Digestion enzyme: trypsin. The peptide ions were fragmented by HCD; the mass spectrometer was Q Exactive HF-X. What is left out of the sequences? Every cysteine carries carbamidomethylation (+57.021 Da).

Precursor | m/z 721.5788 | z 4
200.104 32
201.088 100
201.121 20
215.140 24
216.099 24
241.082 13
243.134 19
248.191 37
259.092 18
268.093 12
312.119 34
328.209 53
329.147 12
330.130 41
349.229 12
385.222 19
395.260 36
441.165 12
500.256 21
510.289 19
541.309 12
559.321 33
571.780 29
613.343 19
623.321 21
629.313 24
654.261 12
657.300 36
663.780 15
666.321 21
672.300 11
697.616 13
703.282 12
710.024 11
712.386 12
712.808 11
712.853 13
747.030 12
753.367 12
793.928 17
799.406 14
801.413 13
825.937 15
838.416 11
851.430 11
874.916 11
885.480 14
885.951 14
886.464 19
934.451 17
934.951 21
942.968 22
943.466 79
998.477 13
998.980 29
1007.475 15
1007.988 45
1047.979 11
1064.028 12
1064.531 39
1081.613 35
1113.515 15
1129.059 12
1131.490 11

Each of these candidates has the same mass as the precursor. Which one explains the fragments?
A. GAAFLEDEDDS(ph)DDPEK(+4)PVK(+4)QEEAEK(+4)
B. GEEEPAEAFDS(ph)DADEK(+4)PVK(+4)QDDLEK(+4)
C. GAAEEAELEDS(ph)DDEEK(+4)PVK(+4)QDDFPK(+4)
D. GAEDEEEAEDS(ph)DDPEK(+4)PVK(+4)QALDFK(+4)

C; GAAEEAELEDS(ph)DDEEK(+4)PVK(+4)QDDFPK(+4). Matched b and y fragment ions: 1 for A, 1 for B, 13 for C and 0 for D.

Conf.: high
Interpreted peaks: {"y16-H3PO4^2": 943.466, "y17-H3PO4^2": 1007.988, "internal AEE": 330.130, "y18-H3PO4^2": 1064.531, "y2": 248.191, "y3": 395.260, "y9": 1081.613, "internal AEE-H2O": 312.119, "b3": 200.104, "y15^2": 934.951, "y4": 510.289, "y13^2": 793.928, "y18^2": 1113.515, "y15-H3PO4^2": 885.951, "y7": 885.480, "b4": 329.147, "y6": 753.367, "y9^2": 541.309, "y19-H3PO4^2": 1129.059, "y17-H2O^2": 1047.979, "y14^2": 851.430}